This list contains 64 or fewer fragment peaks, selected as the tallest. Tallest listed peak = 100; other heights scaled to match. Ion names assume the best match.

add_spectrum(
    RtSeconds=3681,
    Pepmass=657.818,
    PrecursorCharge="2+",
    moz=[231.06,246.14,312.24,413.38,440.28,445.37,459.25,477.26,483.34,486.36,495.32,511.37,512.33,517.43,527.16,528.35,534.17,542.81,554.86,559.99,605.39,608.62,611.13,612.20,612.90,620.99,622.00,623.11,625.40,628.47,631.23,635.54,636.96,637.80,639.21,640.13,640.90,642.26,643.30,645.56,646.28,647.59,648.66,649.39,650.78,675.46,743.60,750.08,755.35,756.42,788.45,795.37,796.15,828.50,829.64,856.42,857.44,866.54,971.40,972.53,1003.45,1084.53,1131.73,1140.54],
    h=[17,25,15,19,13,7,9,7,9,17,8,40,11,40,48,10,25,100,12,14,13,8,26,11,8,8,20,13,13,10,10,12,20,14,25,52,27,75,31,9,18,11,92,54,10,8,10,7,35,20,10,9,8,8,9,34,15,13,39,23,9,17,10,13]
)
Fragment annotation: 312.24 = y2 +HR, 440.28 = y3 +Q, 527.16 = y4 +S, 642.26 = y5 +D, 755.35 = y6 +I, 856.42 = y7 +T, 971.40 = y8 +D, 486.36 = y8++, 1084.53 = y9 +L, 542.81 = y9++, 231.06 = b2 +SE[+14.0157], 459.25 = b4 +LD, 788.45 = b7 +TID, 1003.45 = b9 +SQ, 1140.54 = b10 +H, 477.26 = y8-H2O++, 648.66 = p-H2O++, 528.35 = y4 iso1, 643.30 = y5 iso1, 756.42 = y6 iso1, 857.44 = y7 iso1, 972.53 = y8 iso1
Best match: SE[+14.0157]LDTIDSQHR
Match probability: 0.90
Elemental formula: C53H87N17O22 | Matched intensity: 49% | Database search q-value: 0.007 | Measured neutral mass: 1313.621 Da | Order not shown by the fragments: S1-E2

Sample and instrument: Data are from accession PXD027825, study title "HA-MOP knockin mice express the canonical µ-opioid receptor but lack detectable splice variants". The sample derives from Mus musculus. Experimental condition: material: brain HA immunoprecipitate, HA-MOP gel band; genotype: HA-MOP knock-in (HA-tagged Oprm1); treatment: fentanyl; dose: 300 µg/kg i.p; time: 15 min; extract: anti-HA immunoprecipitation, in-gel tryptic digest. The digest was prepared with trypsin. Instrument: LTQ Orbitrap Velos (fragmentation by CID). MS2 resolution: low (0.5 m/z tolerance).